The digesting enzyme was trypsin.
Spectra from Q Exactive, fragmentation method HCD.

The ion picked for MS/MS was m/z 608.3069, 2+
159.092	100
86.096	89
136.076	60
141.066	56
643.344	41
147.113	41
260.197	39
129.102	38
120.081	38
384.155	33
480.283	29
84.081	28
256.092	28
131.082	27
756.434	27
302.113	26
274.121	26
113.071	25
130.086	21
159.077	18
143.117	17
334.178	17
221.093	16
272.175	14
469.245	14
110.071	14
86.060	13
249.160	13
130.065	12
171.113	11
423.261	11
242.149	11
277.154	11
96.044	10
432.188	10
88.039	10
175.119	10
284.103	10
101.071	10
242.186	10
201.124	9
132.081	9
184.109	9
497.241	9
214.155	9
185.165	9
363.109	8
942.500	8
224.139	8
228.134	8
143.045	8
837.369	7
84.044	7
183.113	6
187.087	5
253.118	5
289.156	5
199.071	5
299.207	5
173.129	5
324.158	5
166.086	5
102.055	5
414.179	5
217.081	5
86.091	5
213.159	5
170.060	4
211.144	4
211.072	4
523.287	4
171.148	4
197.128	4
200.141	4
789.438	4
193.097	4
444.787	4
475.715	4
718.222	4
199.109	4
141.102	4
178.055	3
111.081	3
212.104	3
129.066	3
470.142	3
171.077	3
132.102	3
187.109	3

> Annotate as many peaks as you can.
159.092	immonium W
86.096	immonium L/I
136.076	immonium Y
141.066	b2-H2O
643.344	y5
147.113	y1
260.197	y2
129.102	y1-H2O
384.155	internal-YGY
480.283	y4
84.081	immonium K-NH3
256.092	b3-H2O
131.082	a2
756.434	y6
302.113	internal-DW
274.121	internal-DW-CO
130.086	y1-NH3
159.077	b2
334.178	internal-LYG
221.093	internal-YG
249.160	internal-LY-CO
423.261	y3
277.154	internal-LY
88.039	immonium D
242.186	y2-H2O
497.241	internal-LYGY
942.500	y7
199.071	internal-TD-H2O
217.081	internal-TD
193.097	internal-YG-CO

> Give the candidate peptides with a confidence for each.
GTDWLYGYLK
ID confidence: 99%
Other candidates: none found

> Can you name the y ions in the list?
y1, y2, y3, y4, y5, y6 and y7.

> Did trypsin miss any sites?
Zero missed sites.

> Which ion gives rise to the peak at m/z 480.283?
That's y4 at m/z 480.283, in other words the last 4 residues (GYLK), charge 1+.

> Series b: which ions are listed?
b2.